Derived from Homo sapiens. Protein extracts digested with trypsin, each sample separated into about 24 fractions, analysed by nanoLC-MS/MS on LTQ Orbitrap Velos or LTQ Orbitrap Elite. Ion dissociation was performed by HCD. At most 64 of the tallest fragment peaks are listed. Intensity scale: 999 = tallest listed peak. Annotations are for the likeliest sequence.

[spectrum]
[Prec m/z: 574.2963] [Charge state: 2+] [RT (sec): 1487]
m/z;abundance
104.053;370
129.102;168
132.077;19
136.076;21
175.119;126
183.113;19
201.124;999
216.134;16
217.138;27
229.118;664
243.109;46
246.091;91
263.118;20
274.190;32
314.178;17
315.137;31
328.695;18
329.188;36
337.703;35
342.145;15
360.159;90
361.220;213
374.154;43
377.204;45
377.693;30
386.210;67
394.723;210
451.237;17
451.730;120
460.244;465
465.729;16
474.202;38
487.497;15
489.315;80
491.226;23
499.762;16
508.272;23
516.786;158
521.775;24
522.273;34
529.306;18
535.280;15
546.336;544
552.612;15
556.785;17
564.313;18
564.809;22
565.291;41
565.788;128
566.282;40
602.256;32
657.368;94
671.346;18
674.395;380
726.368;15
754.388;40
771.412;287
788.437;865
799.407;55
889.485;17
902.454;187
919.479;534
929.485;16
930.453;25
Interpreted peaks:
| m/z | ion |
|---|---|
| 175.12 | y1 |
| 274.19 | y2 |
| 361.22 | y3 |
| 489.32 | y4 |
| 546.34 | y5 |
| 674.40 | y6 |
| 337.70 | y6 2+ |
| 788.44 | y7 |
| 394.72 | y7 2+ |
| 919.48 | y8 |
| 460.24 | y8 2+ |
| 516.79 | y9 2+ |
| 229.12 | b2 |
| 360.16 | b3 |
| 474.20 | b4 |
| 602.26 | b5 |
| 529.31 | y5-NH3 |
| 657.37 | y6-NH3 |
| 328.70 | y6-H2O 2+ |
| 329.19 | y6-NH3 2+ |
| 771.41 | y7-NH3 |
| 386.21 | y7-NH3 2+ |
| 902.45 | y8-NH3 |
| 451.24 | y8-H2O 2+ |
| 451.73 | y8-NH3 2+ |
| 508.27 | y9-NH3 2+ |
| 342.15 | b3-H2O |
| 201.12 | a2 |
| 565.29 | precursor-H2O 2+ |
| 565.79 | precursor-NH3 2+ |
| 216.13 | internal KS |
| 243.11 | internal NQ |
| 246.09 | internal MN |
| 104.05 | immonium M |
Top hit: DLMNQGKSVR
Confidence: almost certain, 99%
Calculated mass: 1146.5815 Da | Error: -3.0 ppm | Intensity explained: 89% | Cleavages seen: 9 of 9 | Protein: All-trans-retinol dehydrogenase [NAD(+)] ADH4 (ADH4, P08319)